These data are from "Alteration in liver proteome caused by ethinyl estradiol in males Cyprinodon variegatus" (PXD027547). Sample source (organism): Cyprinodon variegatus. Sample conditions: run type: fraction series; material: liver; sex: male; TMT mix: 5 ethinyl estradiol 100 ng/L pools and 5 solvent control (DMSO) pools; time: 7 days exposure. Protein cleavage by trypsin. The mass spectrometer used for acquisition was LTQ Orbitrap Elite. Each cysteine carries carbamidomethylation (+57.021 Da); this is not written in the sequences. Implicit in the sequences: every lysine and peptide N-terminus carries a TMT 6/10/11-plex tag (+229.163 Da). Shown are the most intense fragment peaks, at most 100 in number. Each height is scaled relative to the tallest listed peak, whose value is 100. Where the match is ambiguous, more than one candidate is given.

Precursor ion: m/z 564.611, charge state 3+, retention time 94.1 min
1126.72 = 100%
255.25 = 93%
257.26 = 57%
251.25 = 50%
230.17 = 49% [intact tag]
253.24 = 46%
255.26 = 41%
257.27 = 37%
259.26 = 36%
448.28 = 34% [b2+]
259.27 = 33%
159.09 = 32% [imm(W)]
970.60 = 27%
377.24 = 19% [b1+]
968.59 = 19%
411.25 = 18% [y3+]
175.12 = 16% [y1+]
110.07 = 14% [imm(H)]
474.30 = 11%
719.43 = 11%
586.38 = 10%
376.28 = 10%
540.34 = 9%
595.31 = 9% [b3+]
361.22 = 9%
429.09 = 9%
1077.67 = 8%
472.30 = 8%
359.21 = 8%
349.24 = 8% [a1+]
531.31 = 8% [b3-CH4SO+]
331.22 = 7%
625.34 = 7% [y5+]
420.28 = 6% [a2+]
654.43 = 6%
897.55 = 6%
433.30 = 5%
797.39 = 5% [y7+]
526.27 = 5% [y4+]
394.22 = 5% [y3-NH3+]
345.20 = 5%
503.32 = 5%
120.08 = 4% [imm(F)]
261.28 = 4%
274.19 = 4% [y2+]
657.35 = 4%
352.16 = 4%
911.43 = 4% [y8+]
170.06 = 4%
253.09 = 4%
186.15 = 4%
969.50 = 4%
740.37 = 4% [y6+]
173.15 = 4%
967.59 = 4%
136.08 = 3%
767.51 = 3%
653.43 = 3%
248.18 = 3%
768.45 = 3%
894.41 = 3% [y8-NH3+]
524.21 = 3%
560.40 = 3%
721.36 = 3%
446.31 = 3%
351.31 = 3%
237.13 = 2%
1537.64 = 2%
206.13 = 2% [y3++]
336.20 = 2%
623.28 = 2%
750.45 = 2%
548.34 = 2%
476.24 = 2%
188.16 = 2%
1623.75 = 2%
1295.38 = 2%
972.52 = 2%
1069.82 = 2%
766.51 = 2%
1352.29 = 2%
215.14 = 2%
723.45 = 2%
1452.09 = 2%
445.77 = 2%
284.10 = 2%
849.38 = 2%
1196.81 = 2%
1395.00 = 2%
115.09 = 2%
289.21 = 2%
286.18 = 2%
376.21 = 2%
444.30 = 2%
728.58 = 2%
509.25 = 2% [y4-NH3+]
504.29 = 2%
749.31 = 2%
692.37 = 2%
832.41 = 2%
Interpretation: FAM[+15.9949]WNGDVDHVR (confidence 99%)
Mods: oxidation on M3; Chemical formula: C72[13C]4H111N20[15N]O21S; Monoisotopic mass: 1690.8089 Da; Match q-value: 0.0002; From protein: Hydroxysteroid (11-beta) dehydrogenase 1-like a (A0A3Q2EB19); Organism: Cyprinodon variegatus; Precursor neutral mass: 1690.811 Da; Order taken from the database: none